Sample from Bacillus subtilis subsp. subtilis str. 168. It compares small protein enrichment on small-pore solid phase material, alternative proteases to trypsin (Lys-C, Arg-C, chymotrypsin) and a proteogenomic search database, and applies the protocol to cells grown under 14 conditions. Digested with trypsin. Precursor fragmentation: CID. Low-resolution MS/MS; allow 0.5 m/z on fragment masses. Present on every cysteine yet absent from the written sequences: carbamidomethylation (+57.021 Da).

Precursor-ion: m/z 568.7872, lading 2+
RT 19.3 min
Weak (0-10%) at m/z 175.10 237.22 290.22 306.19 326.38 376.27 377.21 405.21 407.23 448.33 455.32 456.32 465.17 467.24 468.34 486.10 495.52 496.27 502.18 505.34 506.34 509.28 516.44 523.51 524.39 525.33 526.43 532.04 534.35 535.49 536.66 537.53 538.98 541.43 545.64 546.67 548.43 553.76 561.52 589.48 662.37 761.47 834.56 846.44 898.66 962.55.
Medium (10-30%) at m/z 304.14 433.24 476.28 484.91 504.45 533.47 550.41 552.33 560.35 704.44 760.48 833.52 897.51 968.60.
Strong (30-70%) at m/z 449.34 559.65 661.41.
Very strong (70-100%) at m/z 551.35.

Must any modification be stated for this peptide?
No, nothing to report.

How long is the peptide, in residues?
Residue count: 10.

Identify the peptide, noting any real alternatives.
APAHVIDEER (0.99)

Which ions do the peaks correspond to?
175.10	y1
304.14	y2
377.21	b4
433.24	y3
448.33	a5
449.34	y7 2+
476.28	b5
484.91	y8 2+
533.47	y9 2+
548.43	y4
559.65	prec-H2O 2+
589.48	b6
661.41	y5
662.37	y5 13C
704.44	b7
760.48	y6
761.47	y6 13C
833.52	b8
834.56	b8 13C
897.51	y7
898.66	y7 13C
962.55	b9
968.60	y8

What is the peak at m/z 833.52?
The ion b8 accounts for m/z 833.52: the first 8 residues (APAHVIDE), charge 1+.